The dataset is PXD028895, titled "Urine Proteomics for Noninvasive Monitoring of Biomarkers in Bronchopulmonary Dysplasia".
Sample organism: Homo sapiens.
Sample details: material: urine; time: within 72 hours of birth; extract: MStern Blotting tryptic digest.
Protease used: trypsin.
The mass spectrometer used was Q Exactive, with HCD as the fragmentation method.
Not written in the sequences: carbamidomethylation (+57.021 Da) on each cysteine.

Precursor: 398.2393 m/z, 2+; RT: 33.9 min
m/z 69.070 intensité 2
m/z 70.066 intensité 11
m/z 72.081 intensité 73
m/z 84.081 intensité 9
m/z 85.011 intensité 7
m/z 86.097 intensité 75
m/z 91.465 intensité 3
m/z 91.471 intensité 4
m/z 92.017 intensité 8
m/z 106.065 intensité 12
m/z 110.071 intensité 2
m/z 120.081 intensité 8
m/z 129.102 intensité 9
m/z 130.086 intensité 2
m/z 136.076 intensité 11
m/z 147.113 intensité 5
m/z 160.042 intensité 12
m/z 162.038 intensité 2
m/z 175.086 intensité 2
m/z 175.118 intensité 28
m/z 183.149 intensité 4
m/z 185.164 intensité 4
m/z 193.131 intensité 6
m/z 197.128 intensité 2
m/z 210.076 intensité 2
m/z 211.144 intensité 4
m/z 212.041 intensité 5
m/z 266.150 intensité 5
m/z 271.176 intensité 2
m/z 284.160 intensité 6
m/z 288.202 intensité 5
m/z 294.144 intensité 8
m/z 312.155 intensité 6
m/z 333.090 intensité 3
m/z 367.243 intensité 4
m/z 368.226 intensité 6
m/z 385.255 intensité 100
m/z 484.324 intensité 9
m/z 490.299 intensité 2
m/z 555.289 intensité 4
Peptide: (pyro)-QSIVPLR (fairly confident)
Chemical formula: C36H62N10O10
Matched intensity: 73%
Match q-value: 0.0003
Order not fixed by the main ion series: Q1-I3
Ions assigned:
m/z 69.070 intensité 2 (?)
m/z 70.066 intensité 11 (immonium P)
m/z 72.081 intensité 73 (immonium V)
m/z 84.081 intensité 9 (?)
m/z 85.011 intensité 7 (?)
m/z 86.097 intensité 75 (immonium L/I)
m/z 91.465 intensité 3 (?)
m/z 91.471 intensité 4 (?)
m/z 92.017 intensité 8 (?)
m/z 106.065 intensité 12 (?)
m/z 110.071 intensité 2 (?)
m/z 120.081 intensité 8 (?)
m/z 129.102 intensité 9 (?)
m/z 130.086 intensité 2 (?)
m/z 136.076 intensité 11 (?)
m/z 147.113 intensité 5 (?)
m/z 160.042 intensité 12 (?)
m/z 162.038 intensité 2 (?)
m/z 175.086 intensité 2 (?)
m/z 175.118 intensité 28 (y1)
m/z 183.149 intensité 4 (int PL-CO)
m/z 185.164 intensité 4 (?)
m/z 193.131 intensité 6 (?)
m/z 197.128 intensité 2 (int VP)
m/z 210.076 intensité 2 (?)
m/z 211.144 intensité 4 (int PL)
m/z 212.041 intensité 5 (?)
m/z 266.150 intensité 5 (?)
m/z 271.176 intensité 2 (y2-NH3)
m/z 284.160 intensité 6 (a3)
m/z 288.202 intensité 5 (y2)
m/z 294.144 intensité 8 (b3-H2O)
m/z 312.155 intensité 6 (b3)
m/z 333.090 intensité 3 (?)
m/z 367.243 intensité 4 (y3-H2O)
m/z 368.226 intensité 6 (y3-NH3)
m/z 385.255 intensité 100 (y3)
m/z 484.324 intensité 9 (y4)
m/z 490.299 intensité 2 (?)
m/z 555.289 intensité 4 (?)